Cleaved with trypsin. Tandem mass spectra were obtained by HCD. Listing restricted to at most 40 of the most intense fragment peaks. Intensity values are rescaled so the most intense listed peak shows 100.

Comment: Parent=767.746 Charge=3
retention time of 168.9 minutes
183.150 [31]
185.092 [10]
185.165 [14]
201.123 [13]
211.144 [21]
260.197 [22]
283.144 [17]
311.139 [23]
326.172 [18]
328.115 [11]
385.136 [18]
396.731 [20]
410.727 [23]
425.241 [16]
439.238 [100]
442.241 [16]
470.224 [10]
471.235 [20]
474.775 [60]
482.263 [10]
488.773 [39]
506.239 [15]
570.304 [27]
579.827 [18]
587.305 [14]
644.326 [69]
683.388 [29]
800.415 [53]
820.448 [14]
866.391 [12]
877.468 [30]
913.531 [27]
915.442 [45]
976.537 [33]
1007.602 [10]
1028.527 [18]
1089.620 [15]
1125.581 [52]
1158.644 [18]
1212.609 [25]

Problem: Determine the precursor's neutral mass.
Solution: 2300.216 Da, calculated as (m/z − 1.00728) × 3.

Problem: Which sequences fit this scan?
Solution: GLYHVLHGVISPLDGVGPDDIK [0.99]

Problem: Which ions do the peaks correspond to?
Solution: 260.197 y2, 587.305 y5, 644.326 y6, 800.415 y8, 915.442 y9, 1028.527 y10, 1125.581 y11, 1212.609 y12, 471.235 b4, 570.304 b5, 683.388 b6, 820.448 b7, 410.727 b7(2+), 877.468 b8, 439.238 b8(2+), 976.537 b9, 488.773 b9(2+), 1089.620 b10, 1158.644 b11-H2O, 579.827 b11-H2O(2+), 183.150 int. PL-CO, 185.092 int. SP, 201.123 int. IS, 211.144 int. PL, 326.172 int. PLD, 328.115 int. PDD, 385.136 int. GPDD, 482.263 int. PLDGV

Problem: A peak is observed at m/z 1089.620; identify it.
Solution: Identity of m/z 1089.620: b10 - the first 10 residues (GLYHVLHGVI), charge 1+.